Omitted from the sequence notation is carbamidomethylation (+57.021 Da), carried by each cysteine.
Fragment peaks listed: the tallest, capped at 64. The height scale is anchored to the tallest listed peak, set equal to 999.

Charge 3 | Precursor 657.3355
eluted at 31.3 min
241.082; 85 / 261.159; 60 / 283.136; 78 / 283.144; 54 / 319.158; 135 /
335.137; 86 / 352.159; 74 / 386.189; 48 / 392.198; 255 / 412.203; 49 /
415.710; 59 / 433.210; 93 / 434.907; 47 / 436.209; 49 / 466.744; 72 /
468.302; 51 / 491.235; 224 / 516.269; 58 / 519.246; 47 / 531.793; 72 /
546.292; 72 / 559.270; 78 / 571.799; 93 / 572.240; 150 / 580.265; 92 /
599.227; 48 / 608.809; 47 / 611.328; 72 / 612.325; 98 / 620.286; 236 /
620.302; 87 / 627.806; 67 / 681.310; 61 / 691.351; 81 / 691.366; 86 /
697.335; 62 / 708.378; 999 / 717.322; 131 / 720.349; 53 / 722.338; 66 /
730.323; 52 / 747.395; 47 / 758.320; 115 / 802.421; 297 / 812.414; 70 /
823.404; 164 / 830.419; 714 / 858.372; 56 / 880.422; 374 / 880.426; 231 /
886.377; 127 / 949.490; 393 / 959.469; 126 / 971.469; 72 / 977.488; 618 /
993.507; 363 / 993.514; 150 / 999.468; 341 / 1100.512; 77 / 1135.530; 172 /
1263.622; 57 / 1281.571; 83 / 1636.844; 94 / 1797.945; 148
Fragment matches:
611.328 → y6
708.378 → y7 +P
823.404 → y8 +D
412.203 → y8^2
880.426 → y9 +G
993.514 → y10 +L
335.137 → b3 +NGY
491.235 → b4 +R
620.286 → b5 +E
717.322 → b6 +P
830.419 → b7 +L
415.710 → b7^2
977.488 → b8 +F
691.351 → y7-17
812.414 → b7-18
959.469 → b8-18
802.421 → a7
949.490 → a8
261.159 → LF internal
433.210 → FLGD internal
Candidate: NGYREPLFLGDPANHAAK
Assignment confidence: 0.99
Calculated monoisotopic mass: 1968.9806 Da
Precursor mass error: +2.1 ppm
Cleavages seen: 10 of 17
Species: Caulobacter vibrioides
Order not fixed by the main ion series: N1-Y3, A13-K18

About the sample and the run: Biological source: Caulobacter vibrioides NA1000. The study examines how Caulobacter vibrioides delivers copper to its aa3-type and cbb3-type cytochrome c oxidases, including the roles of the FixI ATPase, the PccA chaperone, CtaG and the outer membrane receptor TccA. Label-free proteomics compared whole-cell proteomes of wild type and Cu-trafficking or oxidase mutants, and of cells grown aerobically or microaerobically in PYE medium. Sample details: strain: NA1000; material: whole cells. Proteins were subjected to digestion with trypsin. The instrument used was timsTOF Pro.